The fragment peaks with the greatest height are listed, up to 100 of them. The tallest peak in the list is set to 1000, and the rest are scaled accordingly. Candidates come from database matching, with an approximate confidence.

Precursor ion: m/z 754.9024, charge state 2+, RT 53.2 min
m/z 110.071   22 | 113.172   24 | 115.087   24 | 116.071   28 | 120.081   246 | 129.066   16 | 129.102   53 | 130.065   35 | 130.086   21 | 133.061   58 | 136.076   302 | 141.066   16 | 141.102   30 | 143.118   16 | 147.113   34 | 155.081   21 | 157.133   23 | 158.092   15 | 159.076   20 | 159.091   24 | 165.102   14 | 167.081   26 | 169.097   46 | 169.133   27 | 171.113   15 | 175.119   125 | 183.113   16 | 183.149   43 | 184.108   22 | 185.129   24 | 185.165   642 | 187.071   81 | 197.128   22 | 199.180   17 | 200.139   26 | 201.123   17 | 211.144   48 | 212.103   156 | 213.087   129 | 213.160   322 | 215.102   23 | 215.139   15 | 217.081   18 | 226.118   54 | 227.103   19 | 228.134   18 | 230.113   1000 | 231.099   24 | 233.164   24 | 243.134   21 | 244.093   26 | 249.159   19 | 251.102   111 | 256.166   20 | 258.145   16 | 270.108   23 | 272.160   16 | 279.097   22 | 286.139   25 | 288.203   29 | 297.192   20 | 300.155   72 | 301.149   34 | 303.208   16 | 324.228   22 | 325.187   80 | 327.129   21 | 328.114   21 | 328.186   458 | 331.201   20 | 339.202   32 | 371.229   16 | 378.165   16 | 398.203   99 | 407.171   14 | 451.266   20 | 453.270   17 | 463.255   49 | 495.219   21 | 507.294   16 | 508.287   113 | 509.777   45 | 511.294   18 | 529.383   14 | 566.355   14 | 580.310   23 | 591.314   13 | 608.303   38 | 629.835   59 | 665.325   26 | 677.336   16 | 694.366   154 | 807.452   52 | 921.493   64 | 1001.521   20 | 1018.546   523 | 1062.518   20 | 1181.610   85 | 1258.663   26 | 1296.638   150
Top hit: IVDYPNIWGYLR [almost certain]
Molecular formula: C73H105N17O18 | Explained intensity: 53% | Bonds covered: 10 of 11 | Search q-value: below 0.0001 | Protein: IMP dehydrogenase/GMP reductase (VSAL_I1201, B6EJM2) | Protein positions: 263-274 | Protein's organism: Aliivibrio salmonicida
Ion assignments: 185.165 -> a2 | 1018.546 -> y8 | 328.186 -> b3 | 213.160 -> b2 | 136.076 -> immonium Y | 212.103 -> int(PN) | 694.366 -> y5 | 1296.638 -> y10 | 175.119 -> y1 | 508.287 -> y4 | 251.102 -> int(DY-CO) | 1181.610 -> y9 | 325.187 -> int(PNI) | 921.493 -> y7 | 807.452 -> y6 | 509.777 -> y8²⁺ | 288.203 -> y2 | 200.139 -> int(NI-CO) | 159.091 -> immonium W | 215.102 -> int(VD) | 184.108 -> int(PN-CO) | 279.097 -> int(DY) | 451.266 -> y3 | 228.134 -> int(NI) | 677.336 -> y5-NH3 | 378.165 -> int(VDY) | 158.092 -> y1-NH3 | 407.171 -> int(WGY) | 591.314 -> y9²⁺

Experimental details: The sample comes from Aliivibrio salmonicida LFI1238. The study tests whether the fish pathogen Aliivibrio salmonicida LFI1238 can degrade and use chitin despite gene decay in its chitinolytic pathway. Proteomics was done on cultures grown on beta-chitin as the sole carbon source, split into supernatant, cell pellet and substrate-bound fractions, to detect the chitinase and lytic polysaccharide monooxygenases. Conditions of this sample: strain: LFI1238; medium: minimal medium with 1% beta-chitin as sole carbon source; time: mid-exponential phase. Proteolysis was carried out with trypsin. Precursors were fragmented using HCD; instrument: Q Exactive.